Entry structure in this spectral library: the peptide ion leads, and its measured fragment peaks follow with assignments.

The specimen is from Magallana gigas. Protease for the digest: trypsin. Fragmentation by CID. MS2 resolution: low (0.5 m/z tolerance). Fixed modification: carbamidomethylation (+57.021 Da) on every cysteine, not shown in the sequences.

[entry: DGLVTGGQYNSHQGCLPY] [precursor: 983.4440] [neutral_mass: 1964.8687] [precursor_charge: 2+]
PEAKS
	m=279.18 h=157 y2
	m=585.34 h=131
	m=642.43 h=324
	m=771.51 h=198
	m=772.49 h=196
	m=787.65 h=174
	m=791.53 h=190 y14²⁺
	m=794.17 h=231
	m=831.73 h=106
	m=835.51 h=269
	m=838.48 h=109
	m=841.11 h=226 y15²⁺
	m=844.52 h=536 b16²⁺
	m=874.45 h=161 y7
	m=884.43 h=148
	m=889.23 h=135
	m=892.73 h=139
	m=900.49 h=272
	m=902.30 h=108
	m=926.38 h=529 y17²⁺
	m=927.13 h=667
	m=929.52 h=106
	m=930.77 h=149
	m=944.80 h=120
	m=953.69 h=106
	m=954.46 h=111
	m=957.47 h=110
	m=961.53 h=304 y8
	m=965.60 h=443
	m=966.51 h=224
	m=971.44 h=396
	m=972.56 h=167
	m=975.04 h=127
	m=1024.21 h=154
	m=1024.91 h=130
	m=1032.96 h=110
	m=1042.49 h=210
	m=1075.64 h=209 y9 or b11-NH3
	m=1079.69 h=129
	m=1089.12 h=231
	m=1096.66 h=169
	m=1153.74 h=301
	m=1154.54 h=128
	m=1173.64 h=131
	m=1182.41 h=285
	m=1238.49 h=300 y10
	m=1239.77 h=162
	m=1242.32 h=176
	m=1250.86 h=224
	m=1280.36 h=202
	m=1296.76 h=166
	m=1303.58 h=163
	m=1344.83 h=186
	m=1401.59 h=154
	m=1402.43 h=128
	m=1423.57 h=184 y12
	m=1480.65 h=283 y13
	m=1481.63 h=133 y13 M+1
	m=1574.75 h=162 b15
	m=1581.73 h=111 y14
	m=1670.79 h=170 b16-NH3
	m=1687.76 h=1000 b16
	m=1688.74 h=676 b16 M+1
	m=1971.80 h=138
How sure: 99%